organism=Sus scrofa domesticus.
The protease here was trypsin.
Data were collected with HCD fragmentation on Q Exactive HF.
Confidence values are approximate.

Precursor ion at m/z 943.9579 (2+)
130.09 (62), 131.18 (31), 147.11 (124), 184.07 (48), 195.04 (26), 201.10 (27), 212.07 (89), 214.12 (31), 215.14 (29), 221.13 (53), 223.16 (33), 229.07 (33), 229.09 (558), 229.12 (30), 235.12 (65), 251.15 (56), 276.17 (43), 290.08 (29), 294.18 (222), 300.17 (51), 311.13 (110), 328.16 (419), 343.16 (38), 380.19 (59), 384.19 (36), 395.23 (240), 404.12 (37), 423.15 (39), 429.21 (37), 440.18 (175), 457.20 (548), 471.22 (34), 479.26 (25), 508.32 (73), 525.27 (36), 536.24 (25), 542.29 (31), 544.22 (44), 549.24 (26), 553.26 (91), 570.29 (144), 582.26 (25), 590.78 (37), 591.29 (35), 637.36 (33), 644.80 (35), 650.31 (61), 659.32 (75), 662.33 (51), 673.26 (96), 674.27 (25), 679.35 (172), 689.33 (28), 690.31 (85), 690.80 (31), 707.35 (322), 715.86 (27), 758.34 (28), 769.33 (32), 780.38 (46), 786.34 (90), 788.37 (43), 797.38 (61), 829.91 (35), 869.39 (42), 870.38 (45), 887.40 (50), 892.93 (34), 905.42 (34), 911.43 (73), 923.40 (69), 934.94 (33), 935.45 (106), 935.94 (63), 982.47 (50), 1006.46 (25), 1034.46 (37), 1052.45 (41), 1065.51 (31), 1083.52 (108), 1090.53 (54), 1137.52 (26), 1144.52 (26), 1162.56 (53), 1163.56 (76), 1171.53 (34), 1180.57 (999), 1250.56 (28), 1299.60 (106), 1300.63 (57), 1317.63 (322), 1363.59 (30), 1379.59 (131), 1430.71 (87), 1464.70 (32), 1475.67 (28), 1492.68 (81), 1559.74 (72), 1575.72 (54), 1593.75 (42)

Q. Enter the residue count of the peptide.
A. 16 residues.

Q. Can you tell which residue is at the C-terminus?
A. K (lysine).

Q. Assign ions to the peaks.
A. 147.11 (y1+); 294.18 (y2+); 395.23 (y3+); 508.32 (y4+); 637.36 (y5+); 797.38 (y6+); 911.43 (y7+); 982.47 (y8+); 1083.52 (y9+); 1180.57 (y10+); 590.78 (y10++); 1317.63 (y11+); 659.32 (y11++); 1430.71 (y12+); 715.86 (y12++); 1559.74 (y13+); 780.38 (y13++); 829.91 (y14++); 229.09 (b2+); 328.16 (b3+); 457.20 (b4+); 570.29 (b5+); 707.35 (b6+); 1090.53 (b10+); 1250.56 (b11+); 1379.59 (b12+); 1492.68 (b13+); 1593.75 (b14+); 130.09 (y1-NH3+); 276.17 (y2-H2O+); 1065.51 (y9-H2O+); 1162.56 (y10-H2O+); 650.31 (y11-H2O++); 212.07 (b2-NH3+); 311.13 (b3-NH3+); 440.18 (b4-NH3+); 553.26 (b5-NH3+); 689.33 (b6-H2O+); 1475.67 (b13-NH3+); 1575.72 (b14-H2O+); 788.37 (b14-H2O++); 201.10 (a2+); 300.17 (a3+); 429.21 (a4+); 542.29 (a5+); 679.35 (a6+); 934.94 (precursor-H2O++); 935.45 (precursor-NH3++); 214.12 (int. NV); 215.14 (int. IT); 223.16 (int. IH-CO); 229.12 (int. VE); 235.12 (int. HP); 251.15 (int. IH); 290.08 (int. C[Carbamidomethyl]E); 343.16 (int. NVE); 380.19 (int. EIH); 384.19 (int. PTAN); 404.12 (int. NC[Carbamidomethyl]E); 479.26 (int. VEIH); 544.22 (int. PTANC[Carbamidomethyl]); 673.26 (int. PTANC[Carbamidomethyl]E); 1163.56 (y10-H2O+ 13C)

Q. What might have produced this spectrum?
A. NNVEIHPTANC[Carbamidomethyl]EITFK
Assignment confidence: confident, 99%

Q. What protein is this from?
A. Titin (A0A480SN35), residues 3753 to 3768 (other genes whose proteins hold it: 4).

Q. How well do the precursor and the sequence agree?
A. m/z (calc) = 943.9569; error = +1.1 ppm.

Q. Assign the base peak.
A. m/z 1180.57 is labelled y10+, which refers to the last 10 residues (PTANCEITFK), charge 1+.